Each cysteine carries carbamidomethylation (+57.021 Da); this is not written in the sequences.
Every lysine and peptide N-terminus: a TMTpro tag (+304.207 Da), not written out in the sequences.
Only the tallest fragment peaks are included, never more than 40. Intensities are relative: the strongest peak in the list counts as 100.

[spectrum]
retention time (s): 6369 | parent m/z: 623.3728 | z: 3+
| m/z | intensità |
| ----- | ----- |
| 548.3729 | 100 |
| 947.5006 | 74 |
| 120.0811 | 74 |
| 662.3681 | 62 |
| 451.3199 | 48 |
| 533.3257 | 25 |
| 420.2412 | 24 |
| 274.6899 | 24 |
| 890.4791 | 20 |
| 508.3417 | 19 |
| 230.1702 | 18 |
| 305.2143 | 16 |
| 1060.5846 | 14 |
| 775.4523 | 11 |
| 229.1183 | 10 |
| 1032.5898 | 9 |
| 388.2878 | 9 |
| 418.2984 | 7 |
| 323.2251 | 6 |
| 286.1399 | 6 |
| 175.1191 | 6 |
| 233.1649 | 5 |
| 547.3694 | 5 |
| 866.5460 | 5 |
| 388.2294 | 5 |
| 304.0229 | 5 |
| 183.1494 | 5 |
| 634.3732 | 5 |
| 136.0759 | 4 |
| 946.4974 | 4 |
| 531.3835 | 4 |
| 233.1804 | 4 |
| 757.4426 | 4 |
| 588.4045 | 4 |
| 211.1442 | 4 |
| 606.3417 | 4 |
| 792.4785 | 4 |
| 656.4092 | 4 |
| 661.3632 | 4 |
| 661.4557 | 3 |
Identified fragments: {"y_1": 451.3199, "y_2": 548.3729, "y_2++": 274.6899, "y_3": 661.4557, "b_1": 420.2412, "b_2": 533.3257, "b_3": 662.3681, "b_4": 775.4523, "b_5": 890.4791, "b_6": 947.5006, "b_7": 1060.5846, "b_4-H2O": 757.4426, "a_3": 634.3732, "a_7": 1032.5898, "internal-IP-CO": 183.1494, "internal-IP": 211.1442, "internal-LD": 229.1183, "internal-LDG": 286.1399, "Imm-F": 120.0811, "intact tag": 305.2143}
Hits:
1. DIELDGLFIPK, very high
Mods: only the fixed ones
Calculated mass: 1867.0952 Da
Mass error: +0.7 ppm
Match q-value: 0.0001
Protein: Cytochrome P450 3A2 (Cyp3a2, P05183)
Neutral mass: 1867.097 Da
Stretches of unproven order: none

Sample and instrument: Sample species: Rattus norvegicus. Recorded for this sample: strain: Wistar (RjHan:WI), male; material: liver; fraction: 2. Enzyme: trypsin. Spectra were acquired by HCD fragmentation; the instrument was Q Exactive HF.